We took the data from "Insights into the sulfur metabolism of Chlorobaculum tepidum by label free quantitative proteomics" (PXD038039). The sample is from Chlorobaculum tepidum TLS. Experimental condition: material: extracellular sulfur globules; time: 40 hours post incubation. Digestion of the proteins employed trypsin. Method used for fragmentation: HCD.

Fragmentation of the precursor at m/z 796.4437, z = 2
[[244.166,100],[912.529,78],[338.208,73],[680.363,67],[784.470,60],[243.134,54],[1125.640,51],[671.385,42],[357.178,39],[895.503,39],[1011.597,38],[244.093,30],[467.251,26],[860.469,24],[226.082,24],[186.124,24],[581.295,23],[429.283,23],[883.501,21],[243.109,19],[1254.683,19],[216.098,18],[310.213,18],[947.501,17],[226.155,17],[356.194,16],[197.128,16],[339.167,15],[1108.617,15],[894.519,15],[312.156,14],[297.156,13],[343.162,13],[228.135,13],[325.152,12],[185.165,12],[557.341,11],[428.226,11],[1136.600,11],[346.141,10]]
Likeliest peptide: (pyro)-QLLENVQLNQGKPK
Confidence in the match: confident
Alternatives: n/a
Calculated mass: 1590.8730 Da; Explained intensity: 88%; Bond coverage: 9 of 13; Stretches of unproven order: Q1-L3, G11-K12, P13-K14
Fragment annotation:
y2 244.17
y4 429.28
y5 557.34
y6 671.39
y7 784.47
y8 912.53
y9 1011.60
y10 1125.64
y11 1254.68
b3 338.21
b4 467.25
b5 581.30
b6 680.36
y2-H2O 226.16
y8-NH3 895.50
y10-NH3 1108.62
a2 197.13
a3 310.21
int(GK) 186.12
int(EN-CO) 216.10
int(EN-H2O) 226.08
int(VQ) 228.14
int(NQ) 243.11
int(LE) 243.13
int(EN) 244.09
int(ENV-H2O) 325.15
int(LEN-H2O) 339.17
int(ENV) 343.16
int(QLN) 356.19
int(LEN) 357.18
int(NQGK) 428.23